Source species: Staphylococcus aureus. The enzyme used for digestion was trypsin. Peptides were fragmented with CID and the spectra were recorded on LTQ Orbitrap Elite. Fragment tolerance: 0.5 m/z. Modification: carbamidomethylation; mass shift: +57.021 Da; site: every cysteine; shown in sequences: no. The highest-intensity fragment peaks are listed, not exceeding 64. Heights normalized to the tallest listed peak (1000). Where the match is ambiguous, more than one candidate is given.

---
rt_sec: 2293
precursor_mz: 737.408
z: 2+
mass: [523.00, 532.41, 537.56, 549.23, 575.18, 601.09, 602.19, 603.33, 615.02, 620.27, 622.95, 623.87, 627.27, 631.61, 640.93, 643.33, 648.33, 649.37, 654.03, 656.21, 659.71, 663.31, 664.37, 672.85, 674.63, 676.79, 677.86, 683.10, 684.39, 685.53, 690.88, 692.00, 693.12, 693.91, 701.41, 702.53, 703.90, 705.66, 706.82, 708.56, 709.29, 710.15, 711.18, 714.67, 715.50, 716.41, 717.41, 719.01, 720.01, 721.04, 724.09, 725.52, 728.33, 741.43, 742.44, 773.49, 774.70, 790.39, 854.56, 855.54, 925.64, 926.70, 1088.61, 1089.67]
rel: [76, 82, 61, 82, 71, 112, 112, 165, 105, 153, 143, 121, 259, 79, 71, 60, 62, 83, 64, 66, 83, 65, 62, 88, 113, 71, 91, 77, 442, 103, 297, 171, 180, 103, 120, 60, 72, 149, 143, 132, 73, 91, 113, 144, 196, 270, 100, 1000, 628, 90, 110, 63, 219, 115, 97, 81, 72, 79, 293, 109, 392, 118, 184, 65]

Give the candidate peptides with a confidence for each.
INSAYALGGPELLR
How sure: 0.99

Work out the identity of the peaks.
684.39: y6, 925.64: y9, 854.56: y8, 627.27: y5, 728.33: p-H2O^2, 1088.61: y10, 603.33: b6-NH3, 620.27: b6, 926.70: y9 M+1, 741.43: y7, 855.54: y8 M+1, 685.53: y6 M+1, 549.23: b5, 790.39: b8, 1089.67: y10 M+1

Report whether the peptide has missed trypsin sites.
No missed sites.

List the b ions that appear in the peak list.
b5, b6 and b8.

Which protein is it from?
Regulatory protein MsrR (msrR, Q99Q02), residues 136 to 149.